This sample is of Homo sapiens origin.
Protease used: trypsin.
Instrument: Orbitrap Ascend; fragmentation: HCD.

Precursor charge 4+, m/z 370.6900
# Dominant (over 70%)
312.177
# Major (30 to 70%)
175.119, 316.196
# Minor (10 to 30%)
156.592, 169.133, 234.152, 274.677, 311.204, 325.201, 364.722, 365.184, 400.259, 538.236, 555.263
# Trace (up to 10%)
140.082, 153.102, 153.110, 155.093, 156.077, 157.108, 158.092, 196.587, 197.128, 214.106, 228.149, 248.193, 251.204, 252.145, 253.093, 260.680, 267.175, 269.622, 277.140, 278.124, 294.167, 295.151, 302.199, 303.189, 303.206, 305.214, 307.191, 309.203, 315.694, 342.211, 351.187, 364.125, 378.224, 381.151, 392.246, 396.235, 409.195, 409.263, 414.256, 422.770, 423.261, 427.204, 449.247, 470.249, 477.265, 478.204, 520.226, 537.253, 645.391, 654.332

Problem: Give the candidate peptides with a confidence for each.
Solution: [+304.2071]-SRT[+79.9663]PVQDHR
Estimated probability: 0.99

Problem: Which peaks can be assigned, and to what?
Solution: 156.592 y2(2+) | 157.108 y1-H2O | 158.092 y1-NH3 | 169.133 PV-CO internal | 175.119 y1 | 197.128 PV internal | 214.106 y3(2+) | 253.093 DH internal | 269.622 y4-NH3(2+) | 274.677 b2(2+) | 294.167 y2-H2O | 295.151 y2-NH3 | 305.214 cleaved tag | 312.177 y2 | 316.196 b3-H3PO4(2+) | 364.722 b4-H3PO4(2+) | 365.184 b3(2+) | 381.151 QDH internal | 392.246 b1 | 409.195 y3-H2O | 414.256 b5-H3PO4(2+) | 427.204 y3 | 537.253 y4-H2O | 538.236 y4-NH3 | 555.263 y4 | 654.332 y5

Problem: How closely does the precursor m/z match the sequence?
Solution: The error is -0.5 ppm relative to the theoretical m/z of 370.6902.

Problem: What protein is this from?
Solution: Microtubule-associated protein 1B (MAP1B, P46821), residues 1631 to 1639.